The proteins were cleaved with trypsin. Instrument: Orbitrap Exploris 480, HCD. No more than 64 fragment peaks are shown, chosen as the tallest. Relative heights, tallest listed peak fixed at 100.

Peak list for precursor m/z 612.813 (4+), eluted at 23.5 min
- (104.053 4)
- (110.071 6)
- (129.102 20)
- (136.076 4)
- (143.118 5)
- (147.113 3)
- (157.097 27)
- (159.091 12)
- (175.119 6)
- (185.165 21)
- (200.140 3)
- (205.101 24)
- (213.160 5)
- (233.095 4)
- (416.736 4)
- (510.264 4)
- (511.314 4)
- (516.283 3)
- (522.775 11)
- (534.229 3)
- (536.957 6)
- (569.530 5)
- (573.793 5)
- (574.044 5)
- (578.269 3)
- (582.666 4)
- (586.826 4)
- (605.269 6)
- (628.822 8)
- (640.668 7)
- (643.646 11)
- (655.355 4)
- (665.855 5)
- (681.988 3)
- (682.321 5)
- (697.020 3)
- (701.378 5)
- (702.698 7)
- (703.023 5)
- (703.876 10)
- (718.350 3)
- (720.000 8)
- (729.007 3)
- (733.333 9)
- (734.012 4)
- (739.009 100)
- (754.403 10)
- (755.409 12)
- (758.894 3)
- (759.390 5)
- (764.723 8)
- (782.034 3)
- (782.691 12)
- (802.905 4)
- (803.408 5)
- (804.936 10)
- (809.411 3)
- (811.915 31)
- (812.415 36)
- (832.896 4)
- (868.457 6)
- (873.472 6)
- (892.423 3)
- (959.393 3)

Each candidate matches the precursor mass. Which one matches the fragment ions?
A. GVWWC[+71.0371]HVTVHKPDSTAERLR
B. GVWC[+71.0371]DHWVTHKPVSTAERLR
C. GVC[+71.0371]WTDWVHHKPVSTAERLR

A
Matched b and y ion counts: 13 for A, 5 for B and 4 for C.

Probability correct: 85%
Labelled peaks:
175.119  y(1) +R
416.736  y(7)^2+
522.775  y(9)^2+ +PD
586.826  y(10)^2+ +K
655.355  y(11)^2+ +H
755.409  y(13)^2+ +TV
804.936  y(14)^2+ +V
536.957  y(14)^3+
873.472  y(15)^2+ +H
640.668  y(16)^3+ +C[+71.0371]
702.698  y(17)^3+ +W
764.723  y(18)^3+ +W
573.793  y(18)^4+
157.097  b(2) +GV
129.102  a(2)
110.071  imm. H
159.091  imm. W
574.044  y(18)^4+ M+1